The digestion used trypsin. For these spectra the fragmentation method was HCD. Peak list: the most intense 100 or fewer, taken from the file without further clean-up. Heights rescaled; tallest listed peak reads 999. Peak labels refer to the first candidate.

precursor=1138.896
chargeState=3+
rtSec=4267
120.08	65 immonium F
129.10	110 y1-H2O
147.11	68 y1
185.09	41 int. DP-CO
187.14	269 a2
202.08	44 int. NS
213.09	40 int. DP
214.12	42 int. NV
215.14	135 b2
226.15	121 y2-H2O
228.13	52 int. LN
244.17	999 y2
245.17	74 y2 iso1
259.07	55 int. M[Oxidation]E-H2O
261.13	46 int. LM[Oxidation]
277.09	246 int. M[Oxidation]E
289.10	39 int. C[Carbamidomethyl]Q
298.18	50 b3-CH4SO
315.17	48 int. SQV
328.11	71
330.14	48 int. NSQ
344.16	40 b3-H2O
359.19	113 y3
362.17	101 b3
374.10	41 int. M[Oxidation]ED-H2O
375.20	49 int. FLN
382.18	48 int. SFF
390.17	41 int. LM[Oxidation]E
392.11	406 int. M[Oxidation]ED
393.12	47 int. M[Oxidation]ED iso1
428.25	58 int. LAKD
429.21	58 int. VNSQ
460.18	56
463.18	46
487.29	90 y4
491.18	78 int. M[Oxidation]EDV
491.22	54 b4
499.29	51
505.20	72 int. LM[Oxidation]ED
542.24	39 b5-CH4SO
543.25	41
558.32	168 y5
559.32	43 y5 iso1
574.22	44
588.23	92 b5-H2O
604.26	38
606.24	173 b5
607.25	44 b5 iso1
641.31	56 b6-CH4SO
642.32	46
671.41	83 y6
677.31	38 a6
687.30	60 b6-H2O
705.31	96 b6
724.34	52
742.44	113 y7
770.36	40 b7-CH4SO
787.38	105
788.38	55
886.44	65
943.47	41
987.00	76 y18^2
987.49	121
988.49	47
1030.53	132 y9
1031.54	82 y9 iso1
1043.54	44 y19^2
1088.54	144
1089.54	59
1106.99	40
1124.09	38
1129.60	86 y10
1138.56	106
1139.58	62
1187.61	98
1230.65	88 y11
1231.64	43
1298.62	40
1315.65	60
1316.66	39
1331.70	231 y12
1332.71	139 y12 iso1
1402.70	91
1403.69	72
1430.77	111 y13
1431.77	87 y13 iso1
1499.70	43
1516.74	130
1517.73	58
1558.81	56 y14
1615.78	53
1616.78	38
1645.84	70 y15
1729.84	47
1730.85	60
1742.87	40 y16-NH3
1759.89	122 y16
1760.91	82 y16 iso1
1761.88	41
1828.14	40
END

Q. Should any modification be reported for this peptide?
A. Yes, it carries oxidation on M3 and carbamidomethylation on C22.

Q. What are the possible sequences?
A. TLM[Oxidation]EDVENSFFLNVNSQVTTVC[Carbamidomethyl]QALAKDPK (firm)

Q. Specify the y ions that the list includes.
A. y1, y2, y3, y4, y5, y6, y7, y9, y10, y11, y12, y13, y14, y15, y16, y18 and y19.